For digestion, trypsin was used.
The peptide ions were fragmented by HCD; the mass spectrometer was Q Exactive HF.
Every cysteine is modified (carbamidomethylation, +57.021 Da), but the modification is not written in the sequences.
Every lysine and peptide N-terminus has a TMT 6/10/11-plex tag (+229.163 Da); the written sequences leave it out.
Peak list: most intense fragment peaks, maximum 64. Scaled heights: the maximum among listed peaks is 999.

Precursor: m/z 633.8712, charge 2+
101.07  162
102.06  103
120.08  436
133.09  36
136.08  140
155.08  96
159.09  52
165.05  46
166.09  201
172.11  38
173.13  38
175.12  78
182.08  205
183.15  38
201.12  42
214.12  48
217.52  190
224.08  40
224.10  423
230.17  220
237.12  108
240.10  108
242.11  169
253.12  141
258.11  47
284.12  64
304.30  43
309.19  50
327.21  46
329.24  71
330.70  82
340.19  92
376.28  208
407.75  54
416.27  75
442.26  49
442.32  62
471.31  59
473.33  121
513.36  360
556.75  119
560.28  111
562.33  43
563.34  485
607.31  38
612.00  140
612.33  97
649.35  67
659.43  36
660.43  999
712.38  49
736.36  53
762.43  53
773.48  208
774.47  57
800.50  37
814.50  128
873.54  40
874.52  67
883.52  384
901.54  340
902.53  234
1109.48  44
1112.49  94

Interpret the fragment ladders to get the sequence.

The precursor has m/z 633.8712 and charge 2+, which gives a neutral mass of 1265.728 Da.

With water plus a proton (19.018) as the starting point, the y ladder from the C-terminus reads:
y1 182.08: +163.06 = Y
y2 253.12: +71.04 = A
y(n) 607.31: +354.19 = a gap of unknown composition
The whole peptide (MH+) lies 659.43 above the last y ion, matching a gap of unknown composition

Reading the b ions from the N-terminus, with a proton (1.007) as the start:
b1 329.24: +328.23 = V with the terminal +229.16
b2 442.32: +113.08 = L/I
b3 513.36: +71.04 = A
b4 660.43: +147.07 = F
b6 814.50: +154.07 = a mass that would fit G + P
b7 901.54: +87.04 = S
Delta mass, final b ion to full peptide (MH+ minus water): 347.18 = a gap of unknown composition

b 901.54 plus y 253.12 differs from the neutral mass plus two protons by 113.08 = L/I

Sequence with mass gaps: VLAF<154.07>SLAY. L = Leu or Ile.

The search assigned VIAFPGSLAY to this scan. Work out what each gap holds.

154.07 = PG (calculated 154.074)
Total: 1265.722 Da calculated, 1265.728 Da from the precursor.

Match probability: 99%
Marked peaks:
* 660.43 = b4
* 120.08 = Imm-F
* 224.10 = PGS-18 internal
* 883.52 = b7-18
* 513.36 = b3
* 901.54 = b7
* 230.17 = cleaved tag
* 182.08 = y1
* 242.11 = PGS internal
* 253.12 = y2
* 136.08 = Imm-Y
* 814.50 = b6
* 329.24 = b1
* 442.32 = b2
* 736.36 = y7-18
* 873.54 = a7
* 607.31 = y6